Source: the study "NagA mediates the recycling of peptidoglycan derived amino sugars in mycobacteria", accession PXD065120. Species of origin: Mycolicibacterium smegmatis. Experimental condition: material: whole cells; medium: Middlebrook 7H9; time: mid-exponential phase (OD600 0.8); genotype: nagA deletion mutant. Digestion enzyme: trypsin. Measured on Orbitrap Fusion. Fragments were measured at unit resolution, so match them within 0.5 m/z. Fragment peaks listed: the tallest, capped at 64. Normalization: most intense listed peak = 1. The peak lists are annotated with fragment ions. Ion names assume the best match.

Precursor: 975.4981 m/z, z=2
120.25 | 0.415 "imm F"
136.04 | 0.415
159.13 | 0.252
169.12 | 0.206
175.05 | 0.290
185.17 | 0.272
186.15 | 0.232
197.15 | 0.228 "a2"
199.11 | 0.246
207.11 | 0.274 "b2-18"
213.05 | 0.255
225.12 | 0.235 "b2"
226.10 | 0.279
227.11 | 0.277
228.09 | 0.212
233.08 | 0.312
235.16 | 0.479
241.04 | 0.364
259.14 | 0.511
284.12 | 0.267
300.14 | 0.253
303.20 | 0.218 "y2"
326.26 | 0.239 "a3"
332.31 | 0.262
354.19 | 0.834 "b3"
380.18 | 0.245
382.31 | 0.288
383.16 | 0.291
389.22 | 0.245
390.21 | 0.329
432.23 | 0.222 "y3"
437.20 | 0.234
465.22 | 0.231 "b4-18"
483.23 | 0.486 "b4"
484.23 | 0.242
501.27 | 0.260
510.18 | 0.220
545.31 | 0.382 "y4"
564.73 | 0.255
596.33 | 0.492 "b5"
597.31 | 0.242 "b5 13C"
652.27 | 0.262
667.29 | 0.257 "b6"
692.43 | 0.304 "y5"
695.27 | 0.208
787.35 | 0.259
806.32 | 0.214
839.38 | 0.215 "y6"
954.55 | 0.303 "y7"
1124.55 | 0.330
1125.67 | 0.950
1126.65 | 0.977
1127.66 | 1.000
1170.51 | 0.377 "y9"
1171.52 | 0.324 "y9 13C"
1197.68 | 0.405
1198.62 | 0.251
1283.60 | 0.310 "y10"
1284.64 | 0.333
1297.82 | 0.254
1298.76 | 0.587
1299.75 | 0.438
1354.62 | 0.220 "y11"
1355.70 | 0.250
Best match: (-17.03)-QLEEIALTDDFFIERK [99%]
Molecular formula: C89H136N20O29 | Calculated monoisotopic mass: 1948.9782 Da | Error: +1.8 ppm | Cleavages seen: 12 of 15 | From protein: Citrate synthase (gltA, A0R417) | Protein's organism: Mycolicibacterium smegmatis | Precursor neutral mass: 1948.982 Da